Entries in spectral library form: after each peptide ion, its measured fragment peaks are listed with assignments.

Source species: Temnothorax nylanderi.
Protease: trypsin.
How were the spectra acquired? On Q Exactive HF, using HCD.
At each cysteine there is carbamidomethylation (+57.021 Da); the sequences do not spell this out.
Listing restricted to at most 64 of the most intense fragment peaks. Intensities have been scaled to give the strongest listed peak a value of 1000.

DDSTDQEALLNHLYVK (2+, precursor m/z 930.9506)
<pre>
156.077 <276>
159.092 <114>
160.043 <109>
173.075 <123>
175.119 <107>
178.053 <1000>
189.090 <103>
203.068 <106> a(2)
210.026 <297>
228.257 <932>
228.289 <260>
231.062 <332> b(2)
246.183 <260> y(2)
286.102 <186>
300.083 <270> b(3)-H2O
365.196 <133> internal LNH
373.136 <150> internal DQE
401.132 <163> b(4)-H2O
409.245 <146> y(3)
419.145 <123> b(4)
478.280 <133> internal LLNH
516.159 <128> b(5)-H2O
522.335 <181> y(4)
534.182 <128>
591.354 <115>
627.325 <107>
655.857 <175> y(11)-NH3^2
659.387 <155> y(5)
662.400 <124>
715.334 <117>
773.432 <415> y(6)
886.515 <342> y(7)
999.605 <292> y(8)
1070.641 <412> y(9)
1199.686 <307> y(10)
1200.709 <216>
1310.678 <123>
1442.783 <206> y(12)
</pre>
Reliability: 0.99

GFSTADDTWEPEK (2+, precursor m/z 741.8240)
<pre>
153.036 <24>
159.093 <31> Imm-W
160.043 <162>
161.028 <49>
171.077 <89>
176.020 <92>
177.102 <241> a(2)
178.053 <1000>
187.042 <48>
194.032 <39>
205.098 <114> b(2)
209.104 <37>
210.025 <500>
212.020 <40>
215.140 <129>
227.103 <46>
228.266 <187>
240.134 <33>
244.166 <42>
258.146 <43> y(2)-H2O
260.042 <89>
262.057 <71>
274.119 <59> b(3)-H2O
278.052 <63>
302.894 <28>
312.040 <27>
330.489 <29>
352.917 <56>
373.209 <276> y(3)
484.239 <45> y(4)-H2O
502.253 <37> y(4)
598.297 <63>
606.901 <30>
607.916 <28>
681.337 <28>
707.352 <27>
733.857 <27>
789.378 <40> y(6)
884.466 <30>
904.395 <56>
971.491 <56>
1019.438 <65> y(8)
1020.446 <69> y(8) 13C
1058.528 <143>
1090.480 <91> y(9)
1192.532 <49>
1195.573 <40>
1279.558 <35>
</pre>
Reliability: 0.99

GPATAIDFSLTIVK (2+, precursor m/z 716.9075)
<pre>
149.076 <99>
155.083 <496> b(2)
159.092 <274>
160.043 <118>
178.053 <563>
201.124 <168> internal SL
210.026 <188>
215.140 <118> internal LT
226.120 <288> b(3)
228.265 <1000>
246.182 <235> y(2)
299.172 <151> a(4)
327.167 <134> b(4)
380.196 <191> b(5)-H2O
397.646 <112>
398.208 <155> b(5)
460.311 <150> y(4)
684.343 <291>
808.499 <124>
922.522 <389> y(8)
1035.611 <214> y(9)
1106.641 <232> y(10)
1156.490 <130>
1207.692 <171> y(11)
1408.388 <127>
</pre>
Reliability: 0.99

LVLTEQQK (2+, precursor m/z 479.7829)
<pre>
100.830 <49>
101.072 <45> Imm-Q
110.072 <139>
120.082 <152>
129.102 <484> y(1)-H2O
130.086 <61> y(1)-NH3
136.076 <102>
137.027 <43>
141.102 <40>
143.119 <46>
146.062 <58>
147.113 <99> y(1)
160.043 <113>
172.071 <58>
175.119 <78>
176.020 <52>
178.053 <435>
183.114 <58>
185.165 <1000> a(2)
210.026 <391>
213.161 <343> b(2)
219.016 <56>
228.250 <90>
228.278 <92>
240.096 <57> internal EQ-H2O
257.122 <48> internal QQ
258.110 <53> internal EQ
258.146 <62> y(2)-NH3
260.198 <59>
264.022 <99>
275.173 <84> y(2)
359.157 <69> internal TEQ
361.213 <50>
385.222 <67> y(3)-H2O
403.230 <59> y(3)
458.304 <55>
472.243 <53> internal LTEQ
514.263 <46> y(4)-H2O
532.276 <60> y(4)
633.320 <323> y(5)
728.408 <71>
729.388 <58>
746.404 <521> y(6)
803.426 <159>
845.474 <69> y(7)
</pre>
Reliability: 0.99